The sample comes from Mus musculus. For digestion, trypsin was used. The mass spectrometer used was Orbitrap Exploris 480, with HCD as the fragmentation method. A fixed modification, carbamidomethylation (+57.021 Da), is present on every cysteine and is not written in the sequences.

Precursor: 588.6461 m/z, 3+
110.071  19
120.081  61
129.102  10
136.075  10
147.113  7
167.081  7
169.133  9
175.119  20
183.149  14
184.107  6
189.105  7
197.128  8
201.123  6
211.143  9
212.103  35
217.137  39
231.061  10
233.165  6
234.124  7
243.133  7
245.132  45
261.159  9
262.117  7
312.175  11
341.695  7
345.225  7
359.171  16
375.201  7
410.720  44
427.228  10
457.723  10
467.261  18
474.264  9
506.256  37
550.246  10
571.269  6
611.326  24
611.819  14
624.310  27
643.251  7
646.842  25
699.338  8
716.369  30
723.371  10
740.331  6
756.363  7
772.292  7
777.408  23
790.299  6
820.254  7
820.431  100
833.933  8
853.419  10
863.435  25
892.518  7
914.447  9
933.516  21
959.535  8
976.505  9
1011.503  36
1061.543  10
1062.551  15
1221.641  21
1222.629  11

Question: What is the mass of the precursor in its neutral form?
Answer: 1762.916 Da, i.e. (m/z − 1.00728) × 3.

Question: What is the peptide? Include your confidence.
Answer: PNFLAPLPHEMTQLR (confident)

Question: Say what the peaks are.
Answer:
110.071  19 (immonium H)
120.081  61 (immonium F)
129.102  10 (unknown)
136.075  10 (unknown)
147.113  7 (unknown)
167.081  7 (unknown)
169.133  9 (unknown)
175.119  20 (y1)
183.149  14 (unknown)
184.107  6 (a2)
189.105  7 (unknown)
197.128  8 (unknown)
201.123  6 (unknown)
211.143  9 (unknown)
212.103  35 (b2)
217.137  39 (unknown)
231.061  10 (unknown)
233.165  6 (unknown)
234.124  7 (unknown)
243.133  7 (unknown)
245.132  45 (unknown)
261.159  9 (unknown)
262.117  7 (unknown)
312.175  11 (unknown)
341.695  7 (unknown)
345.225  7 (unknown)
359.171  16 (b3)
375.201  7 (internal NFL)
410.720  44 (unknown)
427.228  10 (unknown)
457.723  10 (y7(2+))
467.261  18 (unknown)
474.264  9 (unknown)
506.256  37 (y8(2+))
550.246  10 (unknown)
571.269  6 (unknown)
611.326  24 (y10(2+))
611.819  14 (unknown)
624.310  27 (b11(2+))
643.251  7 (unknown)
646.842  25 (y11(2+))
699.338  8 (unknown)
716.369  30 (unknown)
723.371  10 (unknown)
740.331  6 (unknown)
756.363  7 (unknown)
772.292  7 (unknown)
777.408  23 (unknown)
790.299  6 (unknown)
820.254  7 (unknown)
820.431  100 (unknown)
833.933  8 (y14(2+))
853.419  10 (unknown)
863.435  25 (unknown)
892.518  7 (unknown)
914.447  9 (y7)
933.516  21 (unknown)
959.535  8 (unknown)
976.505  9 (unknown)
1011.503  36 (y8)
1061.543  10 (unknown)
1062.551  15 (unknown)
1221.641  21 (y10)
1222.629  11 (unknown)

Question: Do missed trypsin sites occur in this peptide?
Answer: Zero missed sites.

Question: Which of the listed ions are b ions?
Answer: b2, b3 and b11.